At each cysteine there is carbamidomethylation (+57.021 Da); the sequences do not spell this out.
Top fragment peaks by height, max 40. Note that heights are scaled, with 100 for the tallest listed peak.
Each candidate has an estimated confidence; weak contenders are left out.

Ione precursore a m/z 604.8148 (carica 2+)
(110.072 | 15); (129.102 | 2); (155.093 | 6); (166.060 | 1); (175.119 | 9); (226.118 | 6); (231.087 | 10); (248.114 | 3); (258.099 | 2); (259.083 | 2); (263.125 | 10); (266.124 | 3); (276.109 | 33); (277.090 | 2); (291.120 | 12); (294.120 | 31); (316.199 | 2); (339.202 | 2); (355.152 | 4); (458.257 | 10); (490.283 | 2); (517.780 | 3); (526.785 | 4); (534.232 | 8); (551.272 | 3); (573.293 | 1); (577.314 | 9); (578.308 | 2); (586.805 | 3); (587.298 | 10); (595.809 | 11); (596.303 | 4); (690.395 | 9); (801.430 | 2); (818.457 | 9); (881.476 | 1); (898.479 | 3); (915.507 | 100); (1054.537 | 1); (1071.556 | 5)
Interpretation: [Acetyl]-NHPQLSAMIR (very high, 99%)
Calculated monoisotopic mass: 1207.6132 Da
Precursor neutral mass: 1207.615 Da
Interpreted peaks:
175.119: y1
490.283: y4
577.314: y5
690.395: y6
818.457: y7
915.507: y8
458.257: y8++
526.785: y9++
294.120: b2
801.430: y7-NH3
898.479: y8-NH3
517.780: y9-H2O++
276.109: b2-H2O
277.090: b2-NH3
266.124: a2
595.809: precursor-H2O++
596.303: precursor-NH3++
226.118: int PQ
339.202: int PQL
110.072: H immonium

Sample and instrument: Source species: Homo sapiens. Protein digestion was performed with trypsin. Ion dissociation was performed by HCD.